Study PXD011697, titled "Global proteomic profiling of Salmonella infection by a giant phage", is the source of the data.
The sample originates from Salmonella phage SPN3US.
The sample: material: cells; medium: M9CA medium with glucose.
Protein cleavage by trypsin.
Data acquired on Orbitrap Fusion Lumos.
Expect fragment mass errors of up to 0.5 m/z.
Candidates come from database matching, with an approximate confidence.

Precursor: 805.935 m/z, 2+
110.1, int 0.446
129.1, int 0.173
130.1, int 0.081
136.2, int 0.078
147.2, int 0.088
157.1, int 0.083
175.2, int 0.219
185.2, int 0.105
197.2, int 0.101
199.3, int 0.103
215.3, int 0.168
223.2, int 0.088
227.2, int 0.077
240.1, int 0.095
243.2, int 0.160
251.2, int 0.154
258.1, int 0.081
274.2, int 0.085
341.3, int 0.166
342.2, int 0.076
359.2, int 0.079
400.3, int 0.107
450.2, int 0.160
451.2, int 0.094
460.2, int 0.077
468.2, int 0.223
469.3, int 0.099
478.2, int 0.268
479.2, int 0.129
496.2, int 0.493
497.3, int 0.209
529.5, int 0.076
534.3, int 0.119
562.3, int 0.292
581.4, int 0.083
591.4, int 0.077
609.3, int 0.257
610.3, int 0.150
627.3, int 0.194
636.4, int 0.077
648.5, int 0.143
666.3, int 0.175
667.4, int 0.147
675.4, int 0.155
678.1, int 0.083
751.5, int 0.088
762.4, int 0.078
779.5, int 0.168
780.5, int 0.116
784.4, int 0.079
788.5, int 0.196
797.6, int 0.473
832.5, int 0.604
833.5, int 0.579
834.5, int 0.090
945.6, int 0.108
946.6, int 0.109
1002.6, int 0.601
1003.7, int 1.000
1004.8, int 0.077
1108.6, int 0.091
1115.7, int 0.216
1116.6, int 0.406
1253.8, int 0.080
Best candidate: [Acetyl]-GGTTHLGLPVFNTVR 85%; other 15%
Modifications: acetylation on the N-terminus | Theoretical neutral mass: 1609.8576 Da | Explained intensity: 43% | Measured neutral mass: 1609.855 Da
Peak annotations:
- imm. H, 110.1
- a2, 129.1
- b2, 157.1
- y1, 175.2
- b3-H2O, 240.1
- b3, 258.1
- y2, 274.2
- b4-H2O, 341.3
- b4, 359.2
- a5, 468.2
- b5-H2O, 478.2
- b5, 496.2
- b5 M+1, 497.3
- a6, 581.4
- b6-H2O, 591.4
- b6, 609.3
- y5, 636.4
- b7, 666.3
- b8-NH3, 762.4
- b8, 779.5
- y7, 832.5
- y8, 945.6
- y9, 1002.6
- y10, 1115.7